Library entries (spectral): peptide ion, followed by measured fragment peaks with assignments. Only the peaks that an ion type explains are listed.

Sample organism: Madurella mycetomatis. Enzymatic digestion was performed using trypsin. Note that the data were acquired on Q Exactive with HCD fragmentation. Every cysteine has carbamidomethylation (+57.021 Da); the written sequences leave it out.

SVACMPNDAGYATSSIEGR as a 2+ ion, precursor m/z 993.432
158.092 4 y1-NH3+
159.112 21 a2+
175.119 7 y1+
187.108 31 b2+
204.080 12 internal AC-CO
212.102 7 internal PN
232.075 23 internal AC
232.141 26 y2+
240.134 6 b3-H2O+
258.145 17 b3+
264.085 4 internal CM-CO
292.077 6 internal CM
327.130 21 internal PND
361.180 7 y3+
398.167 10 internal PNDA
418.177 13 b4+
561.298 11 y5+
648.321 9 y6+
749.372 15 y7+
820.416 30 y8+
983.484 11 y9+
1040.502 39 y10+
1111.541 45 y11+
1226.561 13 y12+
1340.602 17 y13+
1420.633 10 y14-NH3+
1437.660 99 y14+
1438.660 100 y14+ 13C
ID confidence: fairly confident